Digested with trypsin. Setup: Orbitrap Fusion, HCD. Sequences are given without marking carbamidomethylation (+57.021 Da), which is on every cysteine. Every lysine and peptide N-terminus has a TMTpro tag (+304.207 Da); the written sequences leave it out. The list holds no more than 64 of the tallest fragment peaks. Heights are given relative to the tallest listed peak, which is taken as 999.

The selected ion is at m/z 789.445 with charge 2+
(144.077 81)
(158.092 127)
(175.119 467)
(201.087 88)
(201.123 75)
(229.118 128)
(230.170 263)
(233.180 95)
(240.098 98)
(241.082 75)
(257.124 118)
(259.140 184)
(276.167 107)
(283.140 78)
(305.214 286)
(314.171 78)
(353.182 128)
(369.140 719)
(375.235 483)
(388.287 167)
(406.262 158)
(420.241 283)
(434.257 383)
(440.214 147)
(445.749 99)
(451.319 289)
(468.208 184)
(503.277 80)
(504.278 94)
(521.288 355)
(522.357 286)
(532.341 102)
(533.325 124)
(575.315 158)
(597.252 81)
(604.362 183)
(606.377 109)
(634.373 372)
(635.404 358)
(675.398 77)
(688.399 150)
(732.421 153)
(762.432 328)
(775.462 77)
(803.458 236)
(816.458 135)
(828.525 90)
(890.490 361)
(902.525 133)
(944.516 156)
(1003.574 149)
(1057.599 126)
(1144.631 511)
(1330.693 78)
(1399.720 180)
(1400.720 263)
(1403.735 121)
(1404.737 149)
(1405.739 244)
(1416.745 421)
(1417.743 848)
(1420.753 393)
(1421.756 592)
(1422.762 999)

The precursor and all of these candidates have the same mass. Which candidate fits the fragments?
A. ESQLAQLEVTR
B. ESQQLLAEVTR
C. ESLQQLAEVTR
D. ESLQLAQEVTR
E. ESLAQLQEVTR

Option: C; peptide: ESLQQLAEVTR. Matched ions (b and y): 10 for A, 12 for B, 16 for C, 12 for D and 10 for E.

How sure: confident
What each peak is: y1-17 = 158.092, y1 = 175.119, y2-17 = 259.140, y2 = 276.167, tag ion = 305.214, int(LAE) = 314.171, y3 = 375.235, a1 = 406.262, b1 = 434.257, b2-18 = 503.277, y4 = 504.278, b2 = 521.288, y5 = 575.315, a3 = 606.377, b3 = 634.373, y6 = 688.399, b4 = 762.432, y7 = 816.458, b5 = 890.490, y8 = 944.516, b6 = 1003.574, y9 = 1057.599, y10 = 1144.631